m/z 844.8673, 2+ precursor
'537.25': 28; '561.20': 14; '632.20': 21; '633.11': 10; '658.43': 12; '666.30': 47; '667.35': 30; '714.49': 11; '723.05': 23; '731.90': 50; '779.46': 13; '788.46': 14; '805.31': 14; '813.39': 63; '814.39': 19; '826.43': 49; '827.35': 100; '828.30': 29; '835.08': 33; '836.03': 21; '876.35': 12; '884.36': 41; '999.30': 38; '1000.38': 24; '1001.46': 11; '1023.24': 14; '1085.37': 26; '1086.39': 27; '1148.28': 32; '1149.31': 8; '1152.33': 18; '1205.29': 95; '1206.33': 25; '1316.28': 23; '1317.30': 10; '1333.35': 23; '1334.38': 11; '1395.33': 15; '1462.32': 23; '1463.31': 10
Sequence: LLEQGC[Methylthio]DAFENEFK
Assignment confidence: 0.99
PTMs: methylthio (MMTS) blocking on C6; Formula: C73H109N17O25S2; Intensity explained: 61%; Protein's organism: Bemisia tabaci; Observed mass: 1687.720 Da
Identified fragments: 537.25 y4 | 666.30 y5 | 813.39 y6 | 884.36 y7 | 999.30 y8 | 1148.28 y9 | 1205.29 y10 | 1333.35 y11 | 1462.32 y12 | 731.90 y12 2+ | 788.46 y13 2+ | 805.31 b7 | 876.35 b8 | 1023.24 b9 | 1152.33 b10 | 1395.33 b12 | 1316.28 y11-NH3 | 814.39 y6 isotope | 1000.38 y8 isotope | 1149.31 y9 isotope | 1206.33 y10 isotope | 1317.30 y11-NH3 isotope | 1334.38 y11 isotope | 1463.31 y12 isotope

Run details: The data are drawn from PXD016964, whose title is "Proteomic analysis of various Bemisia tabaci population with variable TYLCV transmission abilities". Taxon: Bemisia tabaci. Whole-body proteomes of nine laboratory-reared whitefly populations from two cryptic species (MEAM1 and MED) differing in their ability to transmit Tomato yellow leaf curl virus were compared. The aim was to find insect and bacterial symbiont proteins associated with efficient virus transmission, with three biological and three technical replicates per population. The sample: material: whole adult insects; medium: cotton seedlings. Enzyme: trypsin. The spectra were recorded on LTQ Orbitrap Velos. Fragment masses are of low resolution, good to about 0.5 m/z.